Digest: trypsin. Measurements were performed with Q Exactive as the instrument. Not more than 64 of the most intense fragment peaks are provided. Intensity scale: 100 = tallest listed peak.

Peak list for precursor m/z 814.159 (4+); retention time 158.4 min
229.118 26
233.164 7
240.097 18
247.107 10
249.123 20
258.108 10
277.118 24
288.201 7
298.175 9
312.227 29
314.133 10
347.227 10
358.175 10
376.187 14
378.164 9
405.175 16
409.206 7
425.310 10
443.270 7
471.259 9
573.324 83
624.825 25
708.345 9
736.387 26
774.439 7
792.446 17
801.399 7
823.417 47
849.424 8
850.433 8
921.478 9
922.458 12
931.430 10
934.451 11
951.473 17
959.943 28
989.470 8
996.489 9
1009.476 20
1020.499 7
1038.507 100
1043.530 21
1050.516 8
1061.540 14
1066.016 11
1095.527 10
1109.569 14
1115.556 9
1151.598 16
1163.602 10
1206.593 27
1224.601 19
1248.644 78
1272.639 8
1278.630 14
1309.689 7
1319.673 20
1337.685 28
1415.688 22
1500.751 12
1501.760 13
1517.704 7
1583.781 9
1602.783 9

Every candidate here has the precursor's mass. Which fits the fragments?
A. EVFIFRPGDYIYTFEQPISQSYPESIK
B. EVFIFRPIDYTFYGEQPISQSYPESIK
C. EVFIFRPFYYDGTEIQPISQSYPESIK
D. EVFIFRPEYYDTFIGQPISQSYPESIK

Answer: A
Matched b and y ions stand at 18 for A, 13 for B, 13 for C and 13 for D.

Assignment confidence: 99%
Assigned peaks: 229.118 b2 | 240.097 EQ-H2O internal | 249.123 TF internal | 258.108 EQ internal | 277.118 FE internal | 298.175 PIS internal | 314.133 PES internal | 347.227 y3 | 358.175 b3-H2O | 376.187 b3 | 378.164 TFE internal | 405.175 FEQ internal | 471.259 b4-H2O | 573.324 y5 | 624.825 y11^2 | 736.387 y6 | 792.446 b6 | 801.399 b13^2 | 823.417 y7 | 922.458 y23^3 | 934.451 y8-NH3 | 951.473 y8 | 1020.499 y9-H2O | 1038.507 y9 | 1043.530 b9-H2O | 1061.540 b9 | 1151.598 y10 | 1206.593 b10-H2O | 1224.601 b10 | 1248.644 y11 | 1309.689 a11 | 1319.673 b11-H2O | 1337.685 b11 | 1500.751 b12 | 1501.760 b12 isotope | 1583.781 b13-H2O